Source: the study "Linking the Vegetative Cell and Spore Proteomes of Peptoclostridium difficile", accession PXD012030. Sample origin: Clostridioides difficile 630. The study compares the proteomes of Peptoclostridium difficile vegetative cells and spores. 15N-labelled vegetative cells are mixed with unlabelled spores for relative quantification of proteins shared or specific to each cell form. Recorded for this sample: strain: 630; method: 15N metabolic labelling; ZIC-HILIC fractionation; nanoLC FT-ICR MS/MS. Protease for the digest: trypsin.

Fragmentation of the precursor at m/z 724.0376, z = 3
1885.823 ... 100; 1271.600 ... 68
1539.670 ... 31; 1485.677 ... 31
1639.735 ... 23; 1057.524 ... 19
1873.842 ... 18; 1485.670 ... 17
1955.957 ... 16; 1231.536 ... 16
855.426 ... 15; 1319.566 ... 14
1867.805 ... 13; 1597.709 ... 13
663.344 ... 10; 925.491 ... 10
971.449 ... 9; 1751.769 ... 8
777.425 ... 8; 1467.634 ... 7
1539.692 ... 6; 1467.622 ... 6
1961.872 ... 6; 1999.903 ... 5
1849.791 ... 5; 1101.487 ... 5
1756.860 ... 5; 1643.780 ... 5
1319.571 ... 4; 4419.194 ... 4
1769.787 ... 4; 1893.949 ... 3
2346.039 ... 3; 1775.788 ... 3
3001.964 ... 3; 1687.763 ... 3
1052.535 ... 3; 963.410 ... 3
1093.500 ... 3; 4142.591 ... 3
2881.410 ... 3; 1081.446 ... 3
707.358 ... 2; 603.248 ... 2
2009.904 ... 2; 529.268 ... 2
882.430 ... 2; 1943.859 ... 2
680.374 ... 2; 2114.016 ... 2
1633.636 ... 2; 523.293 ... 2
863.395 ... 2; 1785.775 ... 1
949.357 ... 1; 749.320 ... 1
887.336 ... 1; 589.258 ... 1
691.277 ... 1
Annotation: [(680.374, "y5"), (882.430, "y7 +SD"), (1052.535, "y9 +GI"), (1643.780, "y14"), (1756.860, "y15 +L"), (1955.957, "y17 +AQ"), (663.344, "y5-NH3")]
Possible identities:
1. TLAQLTIDMMGISDKNQYK (good)
Precursor error: +4.6 ppm | Matched intensity: 8% | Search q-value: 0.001 | Stretches of unproven order: T1-L2, A3-Q4, T6-M10, G11-I12, S13-D14, K15-K19